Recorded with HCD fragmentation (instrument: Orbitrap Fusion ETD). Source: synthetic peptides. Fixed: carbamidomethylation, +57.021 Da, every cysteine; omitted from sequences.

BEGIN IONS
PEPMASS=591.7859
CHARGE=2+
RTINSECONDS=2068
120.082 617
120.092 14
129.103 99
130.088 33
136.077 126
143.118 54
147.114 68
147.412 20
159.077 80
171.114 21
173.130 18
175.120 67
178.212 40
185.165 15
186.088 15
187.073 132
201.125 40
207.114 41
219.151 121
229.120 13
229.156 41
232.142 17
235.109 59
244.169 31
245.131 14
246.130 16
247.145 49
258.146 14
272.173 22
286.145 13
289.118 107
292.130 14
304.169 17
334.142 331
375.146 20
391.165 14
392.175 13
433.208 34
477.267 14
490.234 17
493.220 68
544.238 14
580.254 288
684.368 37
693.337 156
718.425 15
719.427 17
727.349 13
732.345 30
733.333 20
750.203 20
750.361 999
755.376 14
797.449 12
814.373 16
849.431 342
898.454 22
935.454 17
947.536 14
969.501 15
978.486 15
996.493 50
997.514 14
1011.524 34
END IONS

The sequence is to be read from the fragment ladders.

Precursor m/z 591.7859, charge 2+, neutral mass 1181.557 Da.

y series read C-terminus first; origin at water plus a proton (19.018):
y1 175.120: +156.102 = R
y2 232.142: +57.022 = G
y3 392.175: +160.033 = C(+57.02)
y4 493.220: +101.045 = T
y5 580.254: +87.034 = S
y6 693.337: +113.083 = L/I
y7 750.361: +57.024 = G
y8 849.431: +99.070 = V
y9 996.493: +147.062 = F
Intact peptide (MH+) less the final y ion: 186.07 = possibly W, or A + D, or E + G

From a start of one proton (1.007), the b ions read from the N-terminal end:
b? 187.073: +186.066 = possibly W, or A + D, or E + G
b? 334.142: +147.069 = F
b? 433.208: +99.066 = V
b? 490.234: +57.026 = G

Together the steps give {186.066}FVGLSTCGR, with each open stretch written as its mass. L stands for leucine or isoleucine, which have the same mass.

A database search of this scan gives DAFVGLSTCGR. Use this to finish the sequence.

186.066 Da is DA, whose residues add up to 186.064.
The whole peptide comes to 1181.550 Da, against 1181.557 measured.

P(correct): 99%
What each peak is:
immonium F	120.08
GL-28 internal	143.12
a2	159.08
GL internal	171.11
LS-28 internal	173.13
y1	175.12
b2	187.07
LS internal	201.13
FV-28 internal	219.15
y2	232.14
FV internal	247.15
GLS internal	258.15
FVG internal	304.17
b3	334.14
y3-17	375.15
y3	392.18
b4	433.21
b5	490.23
y4	493.22
y5	580.25
y6	693.34
y7-18	732.35
y7-17	733.33
y7	750.36
y8	849.43
y9-18	978.49
y9	996.49